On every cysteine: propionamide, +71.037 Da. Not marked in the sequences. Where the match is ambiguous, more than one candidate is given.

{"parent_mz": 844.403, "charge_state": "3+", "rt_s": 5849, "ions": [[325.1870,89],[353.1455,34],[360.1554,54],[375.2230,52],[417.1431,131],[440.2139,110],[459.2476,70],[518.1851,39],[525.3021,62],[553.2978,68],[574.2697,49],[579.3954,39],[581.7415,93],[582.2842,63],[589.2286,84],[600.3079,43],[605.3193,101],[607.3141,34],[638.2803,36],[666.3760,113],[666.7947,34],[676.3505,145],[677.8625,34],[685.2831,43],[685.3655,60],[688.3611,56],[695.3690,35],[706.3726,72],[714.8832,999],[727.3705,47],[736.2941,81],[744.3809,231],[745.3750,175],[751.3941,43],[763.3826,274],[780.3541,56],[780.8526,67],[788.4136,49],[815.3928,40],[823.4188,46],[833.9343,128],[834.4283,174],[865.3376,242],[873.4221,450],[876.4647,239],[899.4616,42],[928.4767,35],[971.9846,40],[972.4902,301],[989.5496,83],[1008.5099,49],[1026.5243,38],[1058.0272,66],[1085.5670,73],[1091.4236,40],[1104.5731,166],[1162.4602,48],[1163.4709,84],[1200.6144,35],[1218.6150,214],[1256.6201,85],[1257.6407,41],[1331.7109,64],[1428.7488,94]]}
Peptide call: DPGM(ox)TAFEPEALGNLVEGLDFHR (prob. 50%); DP(ox)GMTAFEPEALGNLVEGLDFHR (prob. 45%)
These differ only in where the modification sits.
Source protein: Calcium/calmodulin-dependent protein kinase type II subunit alpha (CAMK2A, Q9UQM7) | Location: 374-396 | Protein's organism: Homo sapiens | Measured neutral mass: 2530.187 Da
Labelled peaks (first sequence): 459.2476 (y3) | 574.2697 (y4) | 744.3809 (y6) | 873.4221 (y7) | 972.4902 (y8) | 1085.5670 (y9) | 600.3079 (y10^2+) | 1256.6201 (y11) | 685.3655 (y12^2+) | 833.9343 (y15^2+) | 971.9846 (y17^2+) | 1058.0272 (y19^2+) | 417.1431 (b4) | 518.1851 (b5) | 589.2286 (b6) | 736.2941 (b7) | 865.3376 (b8) | 1091.4236 (b10) | 1162.4602 (b11) | 676.3505 (y12-H2O^2+) | 353.1455 (b4-CH4SO) | 582.2842 (int PEALGN) | 834.4283 (y15^2+ isotope)

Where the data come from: This sample is of Homo sapiens origin. Sample details: material: cerebral cortex; clinical group: chronic traumatic encephalopathy; extract: sarkosyl-insoluble fraction. Digest: trypsin. The data come from timsTOF Pro.